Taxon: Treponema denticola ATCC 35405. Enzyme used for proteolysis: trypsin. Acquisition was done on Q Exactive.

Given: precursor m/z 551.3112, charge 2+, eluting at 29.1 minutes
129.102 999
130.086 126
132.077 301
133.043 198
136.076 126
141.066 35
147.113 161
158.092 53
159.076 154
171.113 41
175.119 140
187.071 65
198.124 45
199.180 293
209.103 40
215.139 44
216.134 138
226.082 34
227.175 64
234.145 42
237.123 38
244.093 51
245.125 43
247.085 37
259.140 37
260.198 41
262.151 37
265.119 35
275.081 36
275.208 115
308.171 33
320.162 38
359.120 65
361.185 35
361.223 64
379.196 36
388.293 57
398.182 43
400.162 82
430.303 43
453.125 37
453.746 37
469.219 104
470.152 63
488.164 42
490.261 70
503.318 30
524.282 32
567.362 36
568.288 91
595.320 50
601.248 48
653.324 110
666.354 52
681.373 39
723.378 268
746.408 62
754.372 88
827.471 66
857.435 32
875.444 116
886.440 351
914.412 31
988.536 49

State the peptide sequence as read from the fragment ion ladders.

The precursor sits at m/z 551.3112 with charge 2+, so the neutral mass is 1100.608 Da.

y ladder (C-terminus first), start = water + proton (19.018):
y1 147.113: +128.095 = K
y2 275.208: +128.095 = K
y3 388.293: +113.085 = L/I
y4 503.318: +115.025 = D
y6 746.408: +243.090 = a gap that fits D + Q, or E + N, or G + W (order open)
y7 875.444: +129.036 = E
y8 988.536: +113.092 = L/I
MH+ exceeds the last y ion by 113.08, corresponding to L/I

So far the sequence reads LLE[gap 243.090]DLKK, with masses in place of the unread parts. Each L may be isoleucine.

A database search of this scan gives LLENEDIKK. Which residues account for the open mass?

NE accounts for the 243.090 gap (calc. 243.086).
The peptide's calculated mass is 1100.608 Da.

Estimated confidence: confident, 99%
Fragment ions: 147.11 is y1; 275.21 is y2; 388.29 is y3; 503.32 is y4; 746.41 is y6; 875.44 is y7; 988.54 is y8; 227.18 is b2; 129.10 is y1-H2O; 130.09 is y1-NH3; 308.17 is y5-NH3++; 857.44 is y7-H2O; 199.18 is a2